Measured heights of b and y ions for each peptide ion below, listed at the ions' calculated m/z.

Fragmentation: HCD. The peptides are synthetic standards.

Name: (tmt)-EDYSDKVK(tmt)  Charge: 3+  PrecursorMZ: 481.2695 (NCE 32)
238.1757 10 y2++
302.2232 160 y3++
359.2128 30 b1
359.7367 50 y4++
376.2757 999 y1
403.2527 50 y5++
474.2397 460 b2
475.3441 999 y2
484.2321 30 b6++
484.7843 250 y6++
533.7664 200 b7++
603.4391 70 y3
637.3031 210 b3
718.4661 50 y4
724.3351 230 b4
805.4981 10 y5
839.3621 529 b5
967.4570 60 b6

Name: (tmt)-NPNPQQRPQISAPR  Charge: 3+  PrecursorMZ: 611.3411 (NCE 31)
175.1190 160 y1
272.1717 70 y2
343.2088 40 y3
344.2131 539 b1
384.7218 70 y7++
441.2659 10 b2
526.8016 20 y9++
532.7936 260 b7++
543.3250 30 y5
555.3088 330 b3
639.3573 140 y11++
645.3492 30 b9++
671.3835 30 y6
696.3787 40 y12++
701.8913 60 b10++
744.9052 999 y13++
745.4073 949 b11++
768.4363 430 y7
780.4202 100 b5
780.9258 519 b12++
829.4522 150 b13++

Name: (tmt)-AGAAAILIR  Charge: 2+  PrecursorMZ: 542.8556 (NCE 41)
175.1190 559 y1
288.2030 60 y2
301.2073 100 b1
358.2288 50 b2
401.2871 60 y3
429.2659 110 b3
500.3030 300 b4
514.3712 30 y4
571.3401 999 b5
585.4083 50 y5
656.4454 130 y6
684.4242 709 b6
727.4825 40 y7
784.5040 200 y8
797.5082 270 b7

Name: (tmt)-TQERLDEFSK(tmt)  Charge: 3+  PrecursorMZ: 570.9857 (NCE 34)
305.6917 20 y3++
331.2179 20 b1
372.7137 130 b4++
376.2757 100 y1
459.2765 80 b2
463.3078 290 y2
486.7692 999 b6++
551.2905 230 b7++
562.3191 120 y7++
588.3190 100 b3
610.3762 260 y3
668.3408 20 b9++
690.8697 90 y9++
739.4188 430 y4
854.4457 70 y5
967.5298 60 y6

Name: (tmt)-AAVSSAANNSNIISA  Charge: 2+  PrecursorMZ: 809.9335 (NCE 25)
177.0870 222 y2
290.1711 388 y3
301.2073 111 b1
372.2444 111 b2
403.2551 55 y4
471.3128 500 b3
558.3448 277 b4
645.3769 388 b5
716.4140 832 b6
787.4511 999 b7
901.4941 610 b8
1015.5370 277 b9
1102.5690 277 b10
1216.6119 555 b11
1329.6960 388 b12

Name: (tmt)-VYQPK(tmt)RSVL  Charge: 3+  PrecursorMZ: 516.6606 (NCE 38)
132.1019 150 y1
231.1703 110 y2
329.2386 829 b1
464.8107 260 y6++
474.3035 100 y4
492.3019 999 b2
528.8400 240 y7++
537.8392 649 b5++
610.3716 969 y8++
620.3605 639 b3
659.4058 70 b7++
928.6141 240 y6
1219.7361 60 y8

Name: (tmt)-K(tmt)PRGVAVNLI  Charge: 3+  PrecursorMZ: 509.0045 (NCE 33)
132.1019 80 y1
245.1860 60 y2
534.3581 40 b6++
583.8923 130 b7++
640.9138 999 b8++
685.4243 20 y7
697.4558 180 b9++

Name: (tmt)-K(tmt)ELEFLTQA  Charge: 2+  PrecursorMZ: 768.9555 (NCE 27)
218.1135 140 y2
319.1612 180 y3
432.2453 30 y4
479.8023 130 b4++
553.3365 240 b5++
579.3137 30 y5
587.4281 30 b1
609.8785 639 b6++
660.4024 769 b7++
716.4707 30 b2
724.4317 999 b8++
829.5547 30 b3
958.5974 60 b4
1105.6658 80 b5
1218.7499 180 b6
1319.7975 120 b7

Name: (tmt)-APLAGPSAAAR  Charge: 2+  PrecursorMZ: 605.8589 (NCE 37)
175.1190 240 y1
246.1561 20 y2
301.2073 679 b1
317.1932 20 y3
388.2303 20 y4
398.2601 60 b2
455.7589 40 y10++
511.3441 110 b3
572.3151 60 y6
582.3813 160 b4
629.3365 140 y7
639.4027 180 b5
700.3737 200 y8
813.4577 80 y9
823.4875 40 b7
894.5247 70 b8
910.5105 999 y10
965.5618 70 b9
1036.5989 60 b10